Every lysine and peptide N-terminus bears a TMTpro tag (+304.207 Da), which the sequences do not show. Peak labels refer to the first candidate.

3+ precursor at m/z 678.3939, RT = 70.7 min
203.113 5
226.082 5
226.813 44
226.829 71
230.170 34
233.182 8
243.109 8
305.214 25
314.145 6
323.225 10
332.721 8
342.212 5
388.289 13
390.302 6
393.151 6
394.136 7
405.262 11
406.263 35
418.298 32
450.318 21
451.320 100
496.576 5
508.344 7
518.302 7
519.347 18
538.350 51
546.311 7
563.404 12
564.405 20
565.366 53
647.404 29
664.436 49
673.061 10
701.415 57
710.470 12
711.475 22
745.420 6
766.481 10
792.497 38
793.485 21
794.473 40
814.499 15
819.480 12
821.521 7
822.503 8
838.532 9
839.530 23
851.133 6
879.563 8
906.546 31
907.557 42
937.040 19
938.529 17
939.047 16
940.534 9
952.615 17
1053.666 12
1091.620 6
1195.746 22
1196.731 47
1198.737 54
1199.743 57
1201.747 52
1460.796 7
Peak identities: 305.214 tag ion, 314.145 int. QGQ, 390.302 a1+, 418.298 b1+, 451.320 y1+, 538.350 y2+, 565.366 b2+, 664.436 b3+, 701.415 y3+, 792.497 b4+, 814.499 y4+, 906.546 b5+, 1091.620 b7+
Possible peptides:
1. LFVQNQGQIYSK	near certain
Modified residues: only the fixed ones
Elemental formula: C81[13C]14H151N19[15N]4O25
Theoretical neutral mass: 2032.1603 Da
Error: -0.2 ppm
Share of listed intensity explained: 33%
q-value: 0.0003

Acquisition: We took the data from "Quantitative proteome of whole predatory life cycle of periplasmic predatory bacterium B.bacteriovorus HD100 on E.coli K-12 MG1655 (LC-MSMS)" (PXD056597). Taxon: Bdellovibrio bacteriovorus HD100. Sample conditions: strain: HD100 and K-12 MG1655; material: cell pellet; genotype: wild type; medium: Ca/HEPES buffer. The protein sample was treated with trypsin for digestion. Spectra from Orbitrap Fusion Lumos.